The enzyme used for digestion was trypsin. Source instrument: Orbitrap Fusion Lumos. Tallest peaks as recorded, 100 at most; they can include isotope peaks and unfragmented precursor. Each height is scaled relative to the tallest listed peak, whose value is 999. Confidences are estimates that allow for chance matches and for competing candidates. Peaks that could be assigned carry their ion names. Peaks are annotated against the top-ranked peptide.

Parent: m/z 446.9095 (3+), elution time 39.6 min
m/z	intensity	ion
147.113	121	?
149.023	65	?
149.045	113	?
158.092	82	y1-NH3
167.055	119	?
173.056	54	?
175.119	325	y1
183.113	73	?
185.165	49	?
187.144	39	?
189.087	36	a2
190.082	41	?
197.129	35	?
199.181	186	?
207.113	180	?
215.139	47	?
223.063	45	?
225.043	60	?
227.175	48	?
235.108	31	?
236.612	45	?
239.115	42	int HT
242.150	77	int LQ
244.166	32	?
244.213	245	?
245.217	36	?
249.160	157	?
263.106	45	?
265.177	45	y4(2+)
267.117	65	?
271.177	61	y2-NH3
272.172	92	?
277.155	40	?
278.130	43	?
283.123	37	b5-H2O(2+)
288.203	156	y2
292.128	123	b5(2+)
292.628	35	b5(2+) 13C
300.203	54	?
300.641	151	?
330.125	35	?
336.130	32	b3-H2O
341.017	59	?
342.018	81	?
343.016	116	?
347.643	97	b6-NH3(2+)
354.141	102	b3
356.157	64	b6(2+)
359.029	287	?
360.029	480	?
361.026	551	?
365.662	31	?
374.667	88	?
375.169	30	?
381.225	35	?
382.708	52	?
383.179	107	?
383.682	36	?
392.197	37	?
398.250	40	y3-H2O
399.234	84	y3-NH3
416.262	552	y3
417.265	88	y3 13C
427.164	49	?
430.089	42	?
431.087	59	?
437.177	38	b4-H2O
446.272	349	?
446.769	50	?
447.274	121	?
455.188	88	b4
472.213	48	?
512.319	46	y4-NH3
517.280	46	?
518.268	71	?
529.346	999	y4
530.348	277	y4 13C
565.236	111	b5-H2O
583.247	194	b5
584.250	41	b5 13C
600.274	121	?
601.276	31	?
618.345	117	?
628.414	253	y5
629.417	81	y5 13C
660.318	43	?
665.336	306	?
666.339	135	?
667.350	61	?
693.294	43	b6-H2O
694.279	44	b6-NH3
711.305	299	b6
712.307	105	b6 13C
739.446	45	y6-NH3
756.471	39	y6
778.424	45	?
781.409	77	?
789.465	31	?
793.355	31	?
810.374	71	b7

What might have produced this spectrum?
{"SEHTQQVLQLR": 0.99}